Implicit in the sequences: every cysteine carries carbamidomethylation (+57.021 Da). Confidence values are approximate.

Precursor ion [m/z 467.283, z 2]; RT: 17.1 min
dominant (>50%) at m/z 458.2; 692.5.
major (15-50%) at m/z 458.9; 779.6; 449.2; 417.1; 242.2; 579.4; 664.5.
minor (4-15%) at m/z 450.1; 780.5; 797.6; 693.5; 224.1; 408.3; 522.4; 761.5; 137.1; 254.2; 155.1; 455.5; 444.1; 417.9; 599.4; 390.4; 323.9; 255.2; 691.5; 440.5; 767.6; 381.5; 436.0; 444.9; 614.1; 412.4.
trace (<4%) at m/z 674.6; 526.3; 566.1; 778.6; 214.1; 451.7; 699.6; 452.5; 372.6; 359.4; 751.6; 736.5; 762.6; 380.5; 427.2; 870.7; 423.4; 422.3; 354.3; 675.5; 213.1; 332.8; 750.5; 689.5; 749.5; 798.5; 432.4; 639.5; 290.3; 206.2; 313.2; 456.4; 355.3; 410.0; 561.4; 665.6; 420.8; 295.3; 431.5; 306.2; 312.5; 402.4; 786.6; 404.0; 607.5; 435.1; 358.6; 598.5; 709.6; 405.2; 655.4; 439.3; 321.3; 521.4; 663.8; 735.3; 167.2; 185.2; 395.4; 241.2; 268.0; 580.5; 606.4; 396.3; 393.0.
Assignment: R(+10.01)QINGLSK(+8.01) (prob. 0.99)
PTMs: a heavy SILAC label on R1 and a heavy SILAC label on K8
Chemical formula: C26[13C]12H70N8[15N]6O12
Precursor neutral mass: 932.551 Da
Fragment annotation: 458.2 [p-H2O++] | 692.5 [b6+] | 779.6 [b7+] | 242.2 [y2+] | 579.4 [b5+] | 664.5 [a6+] | 780.5 [b7+ 13C] | 693.5 [b6+ 13C] | 408.3 [b3+] | 522.4 [b4+] | 761.5 [b7-H2O+] | 767.6 [y7+] | 412.4 [y4+] | 526.3 [y5+] | 762.6 [b7-H2O+ 13C] | 750.5 [y7-NH3+] | 749.5 [y7-H2O+] | 639.5 [y6+] | 355.3 [y3+] | 561.4 [b5-H2O+] | 295.3 [b2+] | 580.5 [b5+ 13C]

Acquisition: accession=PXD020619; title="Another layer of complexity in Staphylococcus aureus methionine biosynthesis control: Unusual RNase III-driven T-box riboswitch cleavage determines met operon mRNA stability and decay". Source species: Staphylococcus aureus subsp. aureus str. Newman. Cleavage enzyme: trypsin. The technique used to fragment the peptides was CID. Expect fragment mass errors of up to 0.5 m/z.